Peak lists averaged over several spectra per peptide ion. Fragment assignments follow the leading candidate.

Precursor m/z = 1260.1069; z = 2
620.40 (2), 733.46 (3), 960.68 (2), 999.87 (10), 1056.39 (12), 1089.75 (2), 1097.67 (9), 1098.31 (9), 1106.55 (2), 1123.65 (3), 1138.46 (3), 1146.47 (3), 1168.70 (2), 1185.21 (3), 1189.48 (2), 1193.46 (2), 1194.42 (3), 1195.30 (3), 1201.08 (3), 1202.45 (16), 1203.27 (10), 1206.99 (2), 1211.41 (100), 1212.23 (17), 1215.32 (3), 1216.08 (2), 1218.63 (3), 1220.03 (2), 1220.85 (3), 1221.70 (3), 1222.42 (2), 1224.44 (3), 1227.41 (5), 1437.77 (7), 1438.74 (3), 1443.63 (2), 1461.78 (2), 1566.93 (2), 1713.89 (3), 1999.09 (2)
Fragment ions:
y5	620.40
y6	733.46
y8	960.68
y17²⁺	999.87
y18²⁺	1056.39
y19-H3PO4²⁺	1097.67
y9-NH3	1106.55
y9	1123.65
y19²⁺	1146.47
precursor-H3PO4²⁺	1211.41
y12	1437.77
y12 iso1	1438.74
b13-H3PO4	1461.78
y13	1566.93
y14	1713.89
Ranked matches:
1) LNT(+79.97)IGNLFEGEKYNILEDTQK (prob. 99%)
Molecular formula: C108H172N27O40P; Theoretical neutral mass: 2518.1993 Da; Matched intensity: 60%; Bond coverage: 10 of 20

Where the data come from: Sample from Plasmodium falciparum. Fragmentation used: CID. Low-resolution MS/MS; allow 0.5 m/z on fragment masses.